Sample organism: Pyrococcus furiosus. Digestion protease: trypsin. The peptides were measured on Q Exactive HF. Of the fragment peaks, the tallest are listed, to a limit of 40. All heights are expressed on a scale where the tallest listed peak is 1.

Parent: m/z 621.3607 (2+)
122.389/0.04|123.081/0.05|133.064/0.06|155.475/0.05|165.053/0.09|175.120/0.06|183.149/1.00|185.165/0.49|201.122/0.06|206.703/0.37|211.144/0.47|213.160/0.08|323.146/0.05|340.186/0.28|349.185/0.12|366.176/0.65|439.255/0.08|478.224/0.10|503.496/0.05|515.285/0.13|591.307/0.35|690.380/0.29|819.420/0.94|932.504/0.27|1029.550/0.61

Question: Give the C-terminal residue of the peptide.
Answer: The residue is arginine (R).

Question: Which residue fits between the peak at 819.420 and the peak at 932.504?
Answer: Gap of 113.084 observed, consistent with residue mass 113.084 for leucine or isoleucine (L/I).

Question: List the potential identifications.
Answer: VIPIEVLESSR
Conf.: firm

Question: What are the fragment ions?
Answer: 175.120 is y1, 183.149 is int(IP-CO), 185.165 is a2, 211.144 is int(IP), 213.160 is b2, 340.186 is int(PIE), 349.185 is y3, 439.255 is int(PIEV), 478.224 is y4, 515.285 is y9²⁺, 591.307 is y5, 690.380 is y6, 819.420 is y7, 932.504 is y8, 1029.550 is y9

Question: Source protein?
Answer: DNA double-strand break repair nuclease NurA (nurA, Q8U1N8), residues 231 to 241; it is shared, with other genes numbering 1.

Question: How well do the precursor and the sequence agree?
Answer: A theoretical m/z of 621.3586 puts the error at +3.3 ppm.

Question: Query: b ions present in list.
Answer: b2.

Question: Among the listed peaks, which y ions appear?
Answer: y1, y3, y4, y5, y6, y7, y8 and y9.